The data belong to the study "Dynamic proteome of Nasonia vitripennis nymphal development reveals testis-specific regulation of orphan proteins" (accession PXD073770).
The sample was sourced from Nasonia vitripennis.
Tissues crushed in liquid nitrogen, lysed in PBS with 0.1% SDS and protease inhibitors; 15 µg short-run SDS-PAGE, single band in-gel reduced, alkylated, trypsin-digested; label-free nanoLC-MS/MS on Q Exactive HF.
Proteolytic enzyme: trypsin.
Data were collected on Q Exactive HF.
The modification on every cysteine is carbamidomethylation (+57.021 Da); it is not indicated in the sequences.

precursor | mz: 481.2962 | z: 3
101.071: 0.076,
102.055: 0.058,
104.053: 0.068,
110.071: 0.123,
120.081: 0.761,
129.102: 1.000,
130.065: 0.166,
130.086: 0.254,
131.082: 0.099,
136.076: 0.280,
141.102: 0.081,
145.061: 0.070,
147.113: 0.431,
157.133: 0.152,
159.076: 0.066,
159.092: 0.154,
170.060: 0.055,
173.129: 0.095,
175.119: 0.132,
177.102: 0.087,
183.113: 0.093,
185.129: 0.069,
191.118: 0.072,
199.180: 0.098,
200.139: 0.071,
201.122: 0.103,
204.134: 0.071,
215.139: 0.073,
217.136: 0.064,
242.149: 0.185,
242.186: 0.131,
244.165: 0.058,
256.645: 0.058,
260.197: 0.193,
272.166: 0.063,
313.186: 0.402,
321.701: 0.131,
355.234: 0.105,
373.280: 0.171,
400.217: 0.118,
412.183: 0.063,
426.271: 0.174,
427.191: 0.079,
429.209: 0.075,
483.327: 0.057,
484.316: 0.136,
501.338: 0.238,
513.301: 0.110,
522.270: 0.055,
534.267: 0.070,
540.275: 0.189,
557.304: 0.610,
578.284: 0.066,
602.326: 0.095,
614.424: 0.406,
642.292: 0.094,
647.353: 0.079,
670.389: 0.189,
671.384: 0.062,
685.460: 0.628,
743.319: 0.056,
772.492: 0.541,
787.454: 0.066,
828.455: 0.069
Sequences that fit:
  LKGSGNLSAIQIIK: firm
Mods: none
Molecular formula: C64H116N18O19
Calculated mass: 1440.8664 Da
Error: +0.2 ppm
Matched intensity: 58%
Protein's organism: Nasonia vitripennis
Residues the ladder does not order: L1-K2, G3-N6
Assignments:
* 101.071 = immonium Q
* 129.102 = y1-18
* 130.086 = y1-17
* 141.102 = b3-18^2+
* 147.113 = y1
* 242.186 = b2
* 260.197 = y2
* 313.186 = int. AIQ
* 355.234 = int. IQI
* 373.280 = y3
* 400.217 = int. SAIQ
* 426.271 = int. AIQI
* 483.327 = y4-18
* 484.316 = y4-17
* 501.338 = y4
* 540.275 = b6-17
* 557.304 = b6
* 614.424 = y5
* 670.389 = b7
* 685.460 = y6
* 772.492 = y7
* 828.455 = b9